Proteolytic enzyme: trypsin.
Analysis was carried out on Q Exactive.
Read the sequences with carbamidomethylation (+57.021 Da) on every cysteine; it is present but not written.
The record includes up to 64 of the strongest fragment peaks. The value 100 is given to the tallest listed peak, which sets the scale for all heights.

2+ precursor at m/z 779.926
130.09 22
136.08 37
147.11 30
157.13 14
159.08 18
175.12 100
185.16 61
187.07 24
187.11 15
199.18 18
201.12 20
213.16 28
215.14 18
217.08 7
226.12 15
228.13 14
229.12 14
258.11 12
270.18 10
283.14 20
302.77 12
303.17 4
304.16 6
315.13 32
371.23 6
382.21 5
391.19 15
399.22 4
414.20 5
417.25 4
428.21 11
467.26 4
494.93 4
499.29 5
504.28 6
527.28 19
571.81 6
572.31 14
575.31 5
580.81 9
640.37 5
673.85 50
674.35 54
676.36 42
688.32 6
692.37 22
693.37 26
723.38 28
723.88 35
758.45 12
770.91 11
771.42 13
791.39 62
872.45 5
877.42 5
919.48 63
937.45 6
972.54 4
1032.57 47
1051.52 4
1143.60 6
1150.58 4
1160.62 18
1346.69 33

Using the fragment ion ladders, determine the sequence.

Precursor m/z 779.926, charge 2+, neutral mass 1557.837 Da.

The y ladder begins at 19.018 (water plus a proton) and is read from the C-terminus:
y1 175.12: +156.10 = R
y2 304.16: +129.04 = E
y3 391.19: +87.03 = S
y4 504.28: +113.09 = L/I
y5 575.31: +71.03 = A
y6 676.36: +101.05 = T
y7 791.39: +115.03 = D
y8 919.48: +128.09 = K
y9 1032.57: +113.09 = L/I
y10 1160.62: +128.05 = Q
y(n) 1346.69: +186.07 = a gap, perhaps W, or A + D, or E + G
Delta mass, final y ion to intact peptide (MH+): 212.15 = a gap, perhaps L/I + V

b ladder from the N-terminus, baseline proton = 1.007:
b2 213.16: +212.15 = a gap, perhaps L/I + V
b3 270.18: +57.02 = G
b4 399.22: +129.04 = E
b5 527.28: +128.06 = Q
b6 640.37: +113.09 = L/I

Combined: [212.15]GEQLKDTALSER. These steps give only the mass of each gap. Read L as L or I.

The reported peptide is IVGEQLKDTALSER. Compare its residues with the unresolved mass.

- IV: calculated 212.152, observed 212.15
Total: 1557.836 Da calculated, 1557.837 Da from the precursor.

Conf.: 99%
Annotation: 175.12: y1 | 919.48: y8 | 791.39: y7 | 185.16: a2 | 674.35: y12(2+) isotope | 673.85: y12(2+) | 1032.57: y9 | 676.36: y6 | 723.88: y13(2+) isotope | 1346.69: y12 | 315.13: internal GEQ | 213.16: b2 | 723.38: y13(2+) | 187.07: internal GE | 201.12: internal LS | 527.28: b5 | 159.08: internal GE-CO | 1160.62: y10 | 391.19: y3 | 572.31: y10-NH3(2+) | 771.42: parent-NH3(2+) | 258.11: internal EQ | 428.21: internal GEQL | 270.18: b3 | 580.81: y10(2+) | 217.08: internal DT | 571.81: y10-H2O(2+) | 304.16: y2 | 504.28: y4 | 1143.60: y10-NH3 | 371.23: a4 | 414.20: internal VGEQ | 640.37: b6 | 575.31: y5 | 499.29: a5 | 399.22: b4